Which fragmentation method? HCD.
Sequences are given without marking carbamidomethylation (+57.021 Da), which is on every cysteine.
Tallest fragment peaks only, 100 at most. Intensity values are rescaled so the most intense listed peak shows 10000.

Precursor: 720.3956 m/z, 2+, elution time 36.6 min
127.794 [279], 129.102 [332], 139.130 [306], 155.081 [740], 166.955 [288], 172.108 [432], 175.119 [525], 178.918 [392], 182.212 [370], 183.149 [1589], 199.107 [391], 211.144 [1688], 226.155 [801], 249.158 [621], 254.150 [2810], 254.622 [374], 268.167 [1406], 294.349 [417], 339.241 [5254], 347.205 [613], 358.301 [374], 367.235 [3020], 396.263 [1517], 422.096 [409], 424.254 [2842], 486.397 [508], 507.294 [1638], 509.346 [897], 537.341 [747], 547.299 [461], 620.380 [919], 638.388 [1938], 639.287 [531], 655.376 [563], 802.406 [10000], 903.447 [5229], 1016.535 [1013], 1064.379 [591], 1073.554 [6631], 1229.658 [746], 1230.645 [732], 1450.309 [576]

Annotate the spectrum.
802.406 -> y8, 1073.554 -> y11, 339.241 -> a4, 903.447 -> y9, 367.235 -> b4, 424.254 -> b5, 254.150 -> PGV internal, 638.388 -> b7, 211.144 -> b2, 183.149 -> a2, 396.263 -> a5, 268.167 -> b3, 1016.535 -> y10, 620.380 -> b7-H2O, 509.346 -> a6, 537.341 -> b6, 1229.658 -> y13, 155.081 -> PG internal, 347.205 -> y3, 175.119 -> y1, 199.107 -> TP internal

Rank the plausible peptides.
LPGVGLTPSAAQ(+0.98)TAR (confidence 0.99)

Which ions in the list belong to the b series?
b2, b3, b4, b5, b6 and b7.

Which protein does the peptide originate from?
Lymphotoxin-alpha (LTA, P01374), residues 35 to 49.